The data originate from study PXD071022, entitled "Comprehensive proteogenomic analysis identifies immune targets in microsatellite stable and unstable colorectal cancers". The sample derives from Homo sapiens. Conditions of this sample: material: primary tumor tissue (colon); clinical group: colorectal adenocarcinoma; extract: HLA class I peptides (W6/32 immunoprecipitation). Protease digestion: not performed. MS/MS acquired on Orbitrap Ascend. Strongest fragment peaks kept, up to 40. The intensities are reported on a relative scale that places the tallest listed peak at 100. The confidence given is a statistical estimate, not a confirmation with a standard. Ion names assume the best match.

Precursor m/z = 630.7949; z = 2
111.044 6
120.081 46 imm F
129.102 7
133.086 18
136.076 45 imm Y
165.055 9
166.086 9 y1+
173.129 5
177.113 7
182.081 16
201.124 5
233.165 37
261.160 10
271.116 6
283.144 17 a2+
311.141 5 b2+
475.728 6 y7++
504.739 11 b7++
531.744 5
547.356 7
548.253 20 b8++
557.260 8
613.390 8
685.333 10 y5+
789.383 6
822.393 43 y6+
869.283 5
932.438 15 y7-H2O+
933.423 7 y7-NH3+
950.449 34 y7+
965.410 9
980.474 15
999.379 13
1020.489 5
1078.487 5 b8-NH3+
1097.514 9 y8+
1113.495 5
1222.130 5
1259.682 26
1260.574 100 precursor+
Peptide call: YFQHREFSF
Est. probability: 0.99
Competing matches: none found
Modified residues: none
Calculated mass: 1259.5724 Da
Error: +2.3 ppm
Bond coverage: 6 of 8
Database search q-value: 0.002
From protein: DNA primase small subunit (PRIM1, P49642)
Stretches of unproven order: R5-F7